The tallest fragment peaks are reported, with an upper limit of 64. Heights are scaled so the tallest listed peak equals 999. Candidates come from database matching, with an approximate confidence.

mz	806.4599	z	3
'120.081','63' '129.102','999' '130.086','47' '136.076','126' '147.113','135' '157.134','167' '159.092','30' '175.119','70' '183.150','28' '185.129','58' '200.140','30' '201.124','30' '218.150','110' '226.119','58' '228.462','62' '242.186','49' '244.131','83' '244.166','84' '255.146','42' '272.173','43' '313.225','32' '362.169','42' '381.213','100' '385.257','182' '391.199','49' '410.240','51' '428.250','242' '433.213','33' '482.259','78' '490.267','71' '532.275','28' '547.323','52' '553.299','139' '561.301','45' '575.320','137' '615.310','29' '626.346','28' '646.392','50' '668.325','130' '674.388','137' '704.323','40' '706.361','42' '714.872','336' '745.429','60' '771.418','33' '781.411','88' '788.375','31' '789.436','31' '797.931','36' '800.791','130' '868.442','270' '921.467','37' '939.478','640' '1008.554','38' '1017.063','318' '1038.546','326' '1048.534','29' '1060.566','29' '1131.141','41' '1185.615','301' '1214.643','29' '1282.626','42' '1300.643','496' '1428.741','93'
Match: RSLGLGPGERVEVQVLNIDIPR
Certainty: 0.90
Modified residues: none | Elemental formula: C105H181N33O32 | Theoretical neutral mass: 2416.3550 Da | Precursor mass error: +1.2 ppm | Share of listed intensity explained: 12% | Cleavages seen: 5 of 21 | Observed mass: 2416.358 Da | Order taken from the database: S2-E12, V13-D19
Ion assignments: 175.119: y1+ | 255.146: y2-NH3+ | 272.173: y2+ | 385.257: y3+ | 626.346: b12++ | 800.791: precursor-NH3+++ | 1008.554: b19-NH3++ | 1017.063: b19++ | 1131.141: y21++
Probably co-isolated: ALKDFVASIDATYAK (2+), giving 147.113: y1+ | 185.129: b2+ | 218.150: y2+ | 313.225: b3+ | 381.213: y3+ | 428.250: b4+ | 482.259: y4+ | 553.299: y5+ | 575.320: b5+ | 668.325: y6+ | 674.388: b6+ | 745.429: b7+ | 781.411: y7+ | 868.442: y8+ | 939.478: y9+ | 1038.546: y10+ | 1060.566: b10+ | 1185.615: y11+ | 1300.643: y12+ | 1428.741: y13+

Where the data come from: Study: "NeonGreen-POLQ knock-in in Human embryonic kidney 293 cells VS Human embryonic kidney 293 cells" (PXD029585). Organism(s): Homo sapiens. Conditions of this sample: strain: HEK-293T; material: nuclear extract; extract: mNeonGreen-Trap immunoprecipitation. Cleavage enzyme: trypsin. Spectra from Orbitrap Exploris 480, fragmentation method HCD.